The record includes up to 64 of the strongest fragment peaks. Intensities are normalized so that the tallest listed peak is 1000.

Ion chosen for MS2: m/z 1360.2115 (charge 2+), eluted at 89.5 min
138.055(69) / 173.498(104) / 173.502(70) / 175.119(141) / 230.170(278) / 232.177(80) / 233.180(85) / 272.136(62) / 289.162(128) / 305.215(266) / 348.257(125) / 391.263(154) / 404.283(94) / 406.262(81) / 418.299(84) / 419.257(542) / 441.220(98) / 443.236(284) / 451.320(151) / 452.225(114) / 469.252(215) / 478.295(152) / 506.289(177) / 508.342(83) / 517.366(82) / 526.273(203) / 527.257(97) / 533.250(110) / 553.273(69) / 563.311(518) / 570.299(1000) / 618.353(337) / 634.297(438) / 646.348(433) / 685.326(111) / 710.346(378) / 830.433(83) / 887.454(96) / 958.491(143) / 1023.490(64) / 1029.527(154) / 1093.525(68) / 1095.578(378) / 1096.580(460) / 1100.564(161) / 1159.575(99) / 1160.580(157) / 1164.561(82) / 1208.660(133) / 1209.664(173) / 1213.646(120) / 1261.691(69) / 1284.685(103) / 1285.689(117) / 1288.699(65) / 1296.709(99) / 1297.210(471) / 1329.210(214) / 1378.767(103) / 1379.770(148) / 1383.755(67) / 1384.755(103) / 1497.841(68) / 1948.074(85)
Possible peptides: {"[TMTpro]-NSGM[Oxidation]PSGAAAIAVLPVTLDTPM[Oxidation]NR": 0.90}
Chemical formula: C109[13C]7H196N30[15N]2O38S2 | Monoisotopic mass: 2718.4005 Da | Explained intensity: 66% | Backbone bonds with an ion: 11 of 23 | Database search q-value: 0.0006 | Source protein: Dihydropteridine reductase (Qdpr, P11348) | Measured neutral mass: 2718.408 Da
Interpreted peaks:
138.055(69) none / 173.498(104) none / 173.502(70) none / 175.119(141) y1 / 230.170(278) none / 232.177(80) none / 233.180(85) none / 272.136(62) y2-NH3 / 289.162(128) y2 / 305.215(266) intact tag / 348.257(125) none / 391.263(154) a1 / 404.283(94) none / 406.262(81) none / 418.299(84) none / 419.257(542) b1 / 441.220(98) none / 443.236(284) none / 451.320(151) none / 452.225(114) none / 469.252(215) y4-CH4SO / 478.295(152) a2 / 506.289(177) b2 / 508.342(83) none / 517.366(82) none / 526.273(203) none / 527.257(97) none / 533.250(110) y4 / 553.273(69) none / 563.311(518) b3 / 570.299(1000) y5-CH4SO / 618.353(337) none / 634.297(438) y5 / 646.348(433) b4-CH4SO / 685.326(111) y6-CH4SO / 710.346(378) b4 / 830.433(83) b6-CH4SO / 887.454(96) b7-CH4SO / 958.491(143) b8-CH4SO / 1023.490(64) none / 1029.527(154) b9-CH4SO / 1093.525(68) b9 / 1095.578(378) y10-CH4SO / 1096.580(460) y10-CH4SO 13C / 1100.564(161) b10-CH4SO / 1159.575(99) y10 / 1160.580(157) none / 1164.561(82) b10 / 1208.660(133) y11-CH4SO / 1209.664(173) y11-CH4SO 13C / 1213.646(120) b11-CH4SO / 1261.691(69) none / 1284.685(103) b12-CH4SO / 1285.689(117) b12-CH4SO 13C / 1288.699(65) none / 1296.709(99) none / 1297.210(471) none / 1329.210(214) none / 1378.767(103) y13-CH4SO / 1379.770(148) y13-CH4SO 13C / 1383.755(67) b13-CH4SO / 1384.755(103) b13-CH4SO 13C / 1497.841(68) none / 1948.074(85) none

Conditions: Source species: Rattus norvegicus. Conditions of this sample: material: whole brain. The peptides result from digestion with trypsin. Fragment spectra were generated by HCD and measured on Orbitrap Fusion.